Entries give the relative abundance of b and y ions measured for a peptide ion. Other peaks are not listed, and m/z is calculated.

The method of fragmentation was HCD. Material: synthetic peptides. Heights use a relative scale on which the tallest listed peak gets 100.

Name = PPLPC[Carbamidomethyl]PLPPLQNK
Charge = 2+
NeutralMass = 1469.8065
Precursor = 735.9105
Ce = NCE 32
mass  Abund [%]  Annotation
147.113  10  y1
195.113  9  b2
261.156  34  y2
308.197  40  b3
348.706  1  y6 2+
389.214  9  y3
405.248  6  y7 2+
405.250  6  b4
502.298  3  y4
533.789  2  y9 2+
565.280  21  b5
582.316  21  y10 2+
599.351  12  y5
638.858  3  y11 2+
662.333  6  b6
687.384  3  y12 2+
696.404  84  y6
775.417  100  b7
872.470  8  b8
906.541  25  y8
969.523  1  b9
1066.571  5  y9
1082.607  36  b10
1163.624  38  y10
1210.665  17  b11
1276.708  5  y11
1324.708  5  b12
1373.761  2  y12
END

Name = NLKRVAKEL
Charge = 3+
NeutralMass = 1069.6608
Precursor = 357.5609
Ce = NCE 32
mass  Abund [%]  Annotation
132.102  53  y1
228.134  7  b2
256.669  3  b4 2+
261.145  4  y2
341.722  3  b6 2+
358.227  7  y6 2+
389.239  11  y3
405.769  14  b7 2+
422.274  100  y7 2+
460.277  6  y4
478.816  41  y8 2+
512.330  7  b4
559.345  4  y5
611.399  5  b5
682.436  14  b6
715.446  7  y6
810.531  5  b7
843.541  30  y7
END

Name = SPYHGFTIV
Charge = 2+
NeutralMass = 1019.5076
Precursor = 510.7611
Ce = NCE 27
mass  Abund [%]  Annotation
118.086  89  y1
185.092  2  b2
231.170  60  y2
395.680  17  b7 2+
452.222  11  b8 2+
485.214  10  b4
542.236  5  b5
673.367  4  y6
689.304  21  b6
790.352  100  b7
836.430  4  y7
903.436  48  b8
END

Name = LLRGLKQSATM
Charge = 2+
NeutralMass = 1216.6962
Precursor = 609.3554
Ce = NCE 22
mass  Abund [%]  Annotation
150.058  7  y1
251.106  33  y2
383.277  6  b3
409.175  4  y4
448.787  11  b8 2+
484.306  46  b9 2+
496.271  4  y9 2+
534.830  100  b10 2+
537.234  11  y5
553.382  13  b5
665.329  5  y6
681.477  17  b6
809.536  17  b7
835.434  4  y8
967.605  11  b9
END